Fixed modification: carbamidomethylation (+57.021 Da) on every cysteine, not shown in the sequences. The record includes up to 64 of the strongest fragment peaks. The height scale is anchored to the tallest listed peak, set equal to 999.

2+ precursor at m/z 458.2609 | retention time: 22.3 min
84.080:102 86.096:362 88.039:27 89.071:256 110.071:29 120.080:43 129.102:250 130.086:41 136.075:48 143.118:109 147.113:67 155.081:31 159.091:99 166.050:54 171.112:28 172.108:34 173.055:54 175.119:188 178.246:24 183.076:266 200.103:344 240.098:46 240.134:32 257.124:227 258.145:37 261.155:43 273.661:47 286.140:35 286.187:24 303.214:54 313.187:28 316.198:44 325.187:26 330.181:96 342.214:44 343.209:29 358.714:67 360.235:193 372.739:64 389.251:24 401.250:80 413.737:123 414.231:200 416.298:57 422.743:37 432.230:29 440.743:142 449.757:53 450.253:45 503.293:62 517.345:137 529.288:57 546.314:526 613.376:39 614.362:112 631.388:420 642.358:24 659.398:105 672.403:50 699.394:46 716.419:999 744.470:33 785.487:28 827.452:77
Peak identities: y1 +R = 175.12, y2 +K = 303.21, y3 +G = 360.24, y4 +W = 546.31, y4++ = 273.66, y5 +I = 659.40, y6 +G = 716.42, y6++ = 358.71, y7++ +Q = 422.74, b2 +AQ = 200.10, b3 +G = 257.12, y2-NH3 = 286.19, y3-NH3 = 343.21, y4-NH3 = 529.29, y6-NH3 = 699.39, y7-NH3 = 827.45, y7-NH3++ = 414.23, b2-NH3 = 183.08, b3-NH3 = 240.10, a2 = 172.11, internal GI-CO = 143.12, internal GI = 171.11, K-NH3 immonium = 84.08, L/I immonium = 86.10, W immonium = 159.09
Best hit: AQGIWGKR
ID confidence: 99%
Calculated monoisotopic mass: 914.5086 Da
Intensity explained: 60%
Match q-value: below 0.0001
Measured neutral mass: 914.507 Da
Residues the ladder does not order: none

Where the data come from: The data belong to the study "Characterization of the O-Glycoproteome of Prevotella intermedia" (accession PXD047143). Source species: Prevotella intermedia ATCC 25611 = DSM 20706. Sample details: strain: ATCC 25611. The sample was digested using trypsin. The instrument was Orbitrap Fusion Lumos.